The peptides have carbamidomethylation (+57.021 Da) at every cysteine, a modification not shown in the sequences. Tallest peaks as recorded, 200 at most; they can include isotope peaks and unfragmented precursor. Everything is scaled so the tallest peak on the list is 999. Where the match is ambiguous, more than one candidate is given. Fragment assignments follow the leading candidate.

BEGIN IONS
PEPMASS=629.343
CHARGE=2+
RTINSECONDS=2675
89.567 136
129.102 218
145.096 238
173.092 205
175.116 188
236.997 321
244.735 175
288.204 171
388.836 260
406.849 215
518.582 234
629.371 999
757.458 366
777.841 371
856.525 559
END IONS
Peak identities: 175.116: y1+ +R; 288.204: y2+ +I; 757.458: y6+; 856.525: y7+ +V; 173.092: b2+ +TA; 145.096: a2+
Likeliest peptide: TANDVNEIIIR (99%)
Modifications: none | Formula: C53H92N16O19 | Theoretical neutral mass: 1256.6725 Da | Intensity explained: 37% | Bonds covered: 5 of 10 | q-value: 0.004 | Taxon: Paramecium tetraurelia | Observed mass: 1256.671 Da | Stretches of unproven order: T1-A2, N3-D4, N6-I9

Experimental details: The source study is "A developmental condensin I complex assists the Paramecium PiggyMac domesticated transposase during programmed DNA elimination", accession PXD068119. The sample under study is from Paramecium tetraurelia. Enzymatic digestion was performed using trypsin. Instrument of acquisition: timsTOF Pro 2.